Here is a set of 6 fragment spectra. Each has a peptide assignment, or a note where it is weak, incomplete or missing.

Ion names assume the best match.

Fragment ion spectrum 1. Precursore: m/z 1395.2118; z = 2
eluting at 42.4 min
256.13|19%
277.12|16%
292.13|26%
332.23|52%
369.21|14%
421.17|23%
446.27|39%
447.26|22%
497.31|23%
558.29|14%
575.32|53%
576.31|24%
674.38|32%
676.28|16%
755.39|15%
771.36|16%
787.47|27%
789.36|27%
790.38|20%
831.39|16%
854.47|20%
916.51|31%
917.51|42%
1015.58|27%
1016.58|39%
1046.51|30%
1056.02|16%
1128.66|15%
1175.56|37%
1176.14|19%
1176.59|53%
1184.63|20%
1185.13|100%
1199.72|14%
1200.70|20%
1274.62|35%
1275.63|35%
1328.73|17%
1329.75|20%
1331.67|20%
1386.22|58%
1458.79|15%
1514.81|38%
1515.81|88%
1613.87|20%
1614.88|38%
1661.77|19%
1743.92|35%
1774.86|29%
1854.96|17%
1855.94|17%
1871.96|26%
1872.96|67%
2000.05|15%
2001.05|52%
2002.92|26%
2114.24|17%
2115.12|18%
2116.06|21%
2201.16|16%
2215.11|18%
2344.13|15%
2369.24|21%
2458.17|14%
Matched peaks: none made
Ranked matches: unassigned

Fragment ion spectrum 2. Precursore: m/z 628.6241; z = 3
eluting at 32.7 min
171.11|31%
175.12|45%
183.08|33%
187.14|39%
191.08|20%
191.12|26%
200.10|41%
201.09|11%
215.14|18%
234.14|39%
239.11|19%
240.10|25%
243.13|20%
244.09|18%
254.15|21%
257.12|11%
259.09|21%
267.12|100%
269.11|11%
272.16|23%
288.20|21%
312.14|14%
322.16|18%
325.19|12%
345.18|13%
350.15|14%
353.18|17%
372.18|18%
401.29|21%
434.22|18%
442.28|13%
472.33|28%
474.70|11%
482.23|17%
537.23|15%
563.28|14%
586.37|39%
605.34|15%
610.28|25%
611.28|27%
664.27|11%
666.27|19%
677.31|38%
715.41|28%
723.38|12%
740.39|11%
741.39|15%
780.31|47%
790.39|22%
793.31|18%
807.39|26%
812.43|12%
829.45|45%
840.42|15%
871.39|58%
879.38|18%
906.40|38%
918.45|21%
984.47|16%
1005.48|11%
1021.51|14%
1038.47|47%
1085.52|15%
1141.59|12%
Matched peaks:
m/z 183.08: b2-NH3
m/z 200.10: b2
m/z 234.14: y2
m/z 345.18: y3-H2O
m/z 434.22: y4
m/z 537.23: b5
m/z 666.27: b6
m/z 677.31: y6
m/z 780.31: b7
m/z 790.39: y7
m/z 879.38: b8
m/z 918.45: y9
m/z 1005.48: y10
Ranked matches:
1) AQAELENVSGALNEAESK plus an aluminium ion in place of three protons (+23.958 Da), site not determined (prob. 90%)

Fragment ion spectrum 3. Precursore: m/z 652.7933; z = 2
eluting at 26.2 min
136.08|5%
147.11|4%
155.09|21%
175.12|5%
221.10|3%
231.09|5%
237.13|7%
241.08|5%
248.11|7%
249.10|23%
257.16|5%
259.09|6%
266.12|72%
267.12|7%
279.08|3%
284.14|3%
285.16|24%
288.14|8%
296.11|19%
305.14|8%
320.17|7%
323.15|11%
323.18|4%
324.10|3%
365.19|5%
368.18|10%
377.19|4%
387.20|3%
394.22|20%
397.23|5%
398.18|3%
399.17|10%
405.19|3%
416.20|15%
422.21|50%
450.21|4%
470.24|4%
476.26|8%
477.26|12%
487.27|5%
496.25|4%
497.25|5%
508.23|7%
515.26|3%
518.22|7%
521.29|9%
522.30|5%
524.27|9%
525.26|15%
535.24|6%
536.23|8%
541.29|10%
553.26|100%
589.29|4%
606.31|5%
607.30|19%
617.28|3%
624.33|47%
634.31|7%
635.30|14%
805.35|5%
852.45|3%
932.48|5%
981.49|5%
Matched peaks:
m/z 136.08: imm. Y
m/z 147.11: y1
m/z 296.11: a2
m/z 324.10: b2
m/z 522.30: y4
m/z 852.45: y7
m/z 981.49: y8
Ranked matches:
1) C(cam)YETTQFVEK (prob. 25%)
2) other (prob. 75%)

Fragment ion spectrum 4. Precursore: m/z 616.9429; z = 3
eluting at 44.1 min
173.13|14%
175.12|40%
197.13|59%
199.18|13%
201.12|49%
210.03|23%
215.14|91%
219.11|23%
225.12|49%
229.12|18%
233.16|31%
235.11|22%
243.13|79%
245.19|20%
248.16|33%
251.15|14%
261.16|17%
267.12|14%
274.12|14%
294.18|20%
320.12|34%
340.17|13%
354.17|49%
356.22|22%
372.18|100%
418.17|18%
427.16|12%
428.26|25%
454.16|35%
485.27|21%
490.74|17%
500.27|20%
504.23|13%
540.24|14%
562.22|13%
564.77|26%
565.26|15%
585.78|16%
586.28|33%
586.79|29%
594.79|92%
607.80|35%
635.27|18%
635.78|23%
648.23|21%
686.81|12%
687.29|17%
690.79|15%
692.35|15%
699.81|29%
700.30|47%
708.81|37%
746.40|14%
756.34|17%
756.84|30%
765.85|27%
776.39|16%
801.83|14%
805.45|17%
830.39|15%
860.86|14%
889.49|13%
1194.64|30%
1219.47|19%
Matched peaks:
m/z 248.16: y2
m/z 320.12: b3
m/z 635.27: y11(2+)
m/z 635.78: b11(2+)
m/z 699.81: y12-H2O(2+)
m/z 700.30: b12(2+)
m/z 708.81: y12(2+)
m/z 756.34: y13-H2O(2+)
m/z 756.84: y13-NH3(2+)
m/z 805.45: y7
Ranked matches:
1) GDFLFSSDHLIEMATK + a calcium ion in place of two protons (+37.947 Da) (site open) (prob. 40%)
2) other (prob. 60%)

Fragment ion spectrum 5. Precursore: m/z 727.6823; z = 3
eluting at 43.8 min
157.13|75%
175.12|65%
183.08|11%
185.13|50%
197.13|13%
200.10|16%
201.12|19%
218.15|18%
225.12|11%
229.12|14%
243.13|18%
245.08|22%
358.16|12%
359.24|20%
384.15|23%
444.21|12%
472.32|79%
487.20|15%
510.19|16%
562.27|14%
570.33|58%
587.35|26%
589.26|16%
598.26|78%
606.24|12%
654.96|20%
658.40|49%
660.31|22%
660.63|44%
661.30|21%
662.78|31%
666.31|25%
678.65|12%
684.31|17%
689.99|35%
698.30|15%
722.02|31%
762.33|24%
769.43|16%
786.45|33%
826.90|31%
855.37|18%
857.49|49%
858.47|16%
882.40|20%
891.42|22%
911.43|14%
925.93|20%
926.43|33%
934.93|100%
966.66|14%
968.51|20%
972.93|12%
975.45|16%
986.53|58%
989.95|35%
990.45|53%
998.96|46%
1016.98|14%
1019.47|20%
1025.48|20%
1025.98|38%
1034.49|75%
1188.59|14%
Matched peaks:
m/z 157.13: a2
m/z 175.12: y1
m/z 185.13: b2
m/z 200.10: int AQ
m/z 201.12: int IS
m/z 229.12: int DL
m/z 245.08: int DE
m/z 359.24: y3
m/z 472.32: y4
m/z 570.33: y5-NH3
m/z 587.35: y5
m/z 658.40: y6
m/z 666.31: y18(3+)
m/z 689.99: y19(3+)
m/z 722.02: precursor-NH3(3+)
m/z 769.43: y7-NH3
m/z 786.45: y7
m/z 826.90: y15(2+)
m/z 857.49: y8
m/z 882.40: y16-H2O(2+)
m/z 891.42: y16(2+)
m/z 925.93: y17-H2O(2+)
m/z 926.43: y17-NH3(2+)
m/z 934.93: y17(2+)
m/z 968.51: y9-H2O
m/z 975.45: b9-H2O
m/z 986.53: y9
m/z 989.95: y18-H2O(2+)
m/z 990.45: y18-NH3(2+)
m/z 998.96: y18(2+)
m/z 1025.48: y19-H2O(2+)
m/z 1025.98: y19-NH3(2+)
m/z 1034.49: y19(2+)
m/z 1188.59: y11
Ranked matches:
1) IAQSEAELISDEAQADLALR with a calcium ion in place of two protons (+37.947 Da) (unlocalised) (prob. 90%)

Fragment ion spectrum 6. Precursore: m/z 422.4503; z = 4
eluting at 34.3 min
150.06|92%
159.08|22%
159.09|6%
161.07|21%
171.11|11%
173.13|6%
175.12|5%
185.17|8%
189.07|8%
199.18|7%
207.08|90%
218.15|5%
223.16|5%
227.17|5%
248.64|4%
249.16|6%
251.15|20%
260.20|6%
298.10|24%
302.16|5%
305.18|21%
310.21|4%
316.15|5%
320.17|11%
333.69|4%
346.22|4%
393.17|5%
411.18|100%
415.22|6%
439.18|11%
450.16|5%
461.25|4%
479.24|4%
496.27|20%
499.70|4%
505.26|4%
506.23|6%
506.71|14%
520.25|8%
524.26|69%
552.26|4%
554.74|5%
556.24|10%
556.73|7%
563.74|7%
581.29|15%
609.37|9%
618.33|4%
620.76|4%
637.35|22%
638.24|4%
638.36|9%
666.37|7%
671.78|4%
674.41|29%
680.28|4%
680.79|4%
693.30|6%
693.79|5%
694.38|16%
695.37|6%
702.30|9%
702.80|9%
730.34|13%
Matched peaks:
m/z 159.09: imm. W
m/z 171.11: b2
m/z 218.15: y2
m/z 506.71: y9-NH3(2+)
m/z 554.74: y10-H2O(2+)
m/z 563.74: y10(2+)
m/z 620.76: y11(2+)
m/z 693.30: y12-H2O(2+)
m/z 693.79: y12-NH3(2+)
m/z 702.30: y12(2+)
m/z 702.80: y12(2+)+i
Ranked matches:
1) AVIYNPATQADWTAK and a calcium ion in place of two protons (+37.947 Da), position not fixed by the fragments (prob. 30%)
2) other (prob. 70%)

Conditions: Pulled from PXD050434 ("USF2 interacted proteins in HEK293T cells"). Material from Homo sapiens was analysed. Recorded for this sample: strain: HEK293T; material: cells; genotype: overexpression of GFP-USF2; treatment: GFP-Trap pull-down (bait GFP-USF2); extract: GFP-Trap eluate. The proteins had been digested by trypsin. Measured on Orbitrap Exploris 240 (HCD).